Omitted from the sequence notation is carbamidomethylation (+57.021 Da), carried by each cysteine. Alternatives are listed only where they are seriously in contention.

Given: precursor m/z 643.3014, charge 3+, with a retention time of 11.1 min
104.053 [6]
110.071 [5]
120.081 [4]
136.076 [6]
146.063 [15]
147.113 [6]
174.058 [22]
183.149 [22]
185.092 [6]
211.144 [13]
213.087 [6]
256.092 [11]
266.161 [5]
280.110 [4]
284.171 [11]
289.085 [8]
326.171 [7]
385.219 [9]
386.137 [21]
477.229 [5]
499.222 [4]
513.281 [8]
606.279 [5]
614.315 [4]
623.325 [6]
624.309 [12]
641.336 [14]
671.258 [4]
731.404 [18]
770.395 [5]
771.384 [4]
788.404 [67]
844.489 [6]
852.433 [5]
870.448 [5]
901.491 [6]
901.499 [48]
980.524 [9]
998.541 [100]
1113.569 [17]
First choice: CFEPHLYVYIESQDK
Confidence in the match: probable
Close rivals: none in contention
Explained intensity: 7%
Cleavages seen: 4 of 14
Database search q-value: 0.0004
Neutral mass: 1926.882 Da
Order not shown by the fragments: C1-H5, L6-I10, S12-D14
Marked peaks: 110.071 is Imm-H, 120.081 is Imm-F, 136.076 is Imm-Y, 147.113 is y1, 280.110 is a2, 477.229 is y4, 606.279 is y5, 671.258 is b5

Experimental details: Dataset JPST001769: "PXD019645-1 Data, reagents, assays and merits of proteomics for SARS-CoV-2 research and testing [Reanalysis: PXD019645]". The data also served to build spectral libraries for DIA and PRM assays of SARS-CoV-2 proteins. Enzyme: trypsin. MS used: Orbitrap Fusion Lumos.